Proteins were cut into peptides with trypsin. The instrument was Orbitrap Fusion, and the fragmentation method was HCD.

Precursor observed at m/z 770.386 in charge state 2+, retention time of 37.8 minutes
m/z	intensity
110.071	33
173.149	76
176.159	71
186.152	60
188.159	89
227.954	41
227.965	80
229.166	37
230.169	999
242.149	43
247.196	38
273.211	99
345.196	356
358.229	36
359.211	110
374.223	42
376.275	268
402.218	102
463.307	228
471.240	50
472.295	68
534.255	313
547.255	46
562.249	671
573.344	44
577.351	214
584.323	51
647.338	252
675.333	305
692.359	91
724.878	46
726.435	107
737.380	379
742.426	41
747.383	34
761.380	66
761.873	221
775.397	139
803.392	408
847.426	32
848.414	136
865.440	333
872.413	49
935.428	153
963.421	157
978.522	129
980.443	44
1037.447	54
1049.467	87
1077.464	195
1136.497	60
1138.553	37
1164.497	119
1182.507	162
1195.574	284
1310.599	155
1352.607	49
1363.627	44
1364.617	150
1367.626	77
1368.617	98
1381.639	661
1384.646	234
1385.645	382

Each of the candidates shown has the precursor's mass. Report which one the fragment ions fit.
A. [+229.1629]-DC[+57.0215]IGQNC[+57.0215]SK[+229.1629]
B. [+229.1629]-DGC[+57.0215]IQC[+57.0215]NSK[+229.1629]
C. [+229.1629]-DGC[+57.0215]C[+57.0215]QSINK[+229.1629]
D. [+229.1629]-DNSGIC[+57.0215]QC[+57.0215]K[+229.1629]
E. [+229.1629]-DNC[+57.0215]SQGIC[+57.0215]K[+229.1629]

Answer: B
Matched b and y ions: 10 for A, 16 for B, 8 for C, 4 for D and 4 for E.

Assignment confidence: 0.99
Peak annotations: 230.169 tag ion, 562.249 b3, 803.392 b5, 737.380 y4, 345.196 b1, 865.440 y5, 534.255 a3, 675.333 b4, 1195.574 y8, 376.275 y1, 647.338 a4, 463.307 y2, 761.873 p-NH3^2+, 577.351 y3, 1077.464 b7, 963.421 b6, 935.428 a6, 775.397 a5, 848.414 y5-NH3, 978.522 y6, 1164.497 b8, 402.218 b2, 1049.467 a7, 761.380 p-H2O^2+, 1136.497 a8, 242.149 internal IQ, 374.223 a2, 1138.553 y7, 847.426 y5-H2O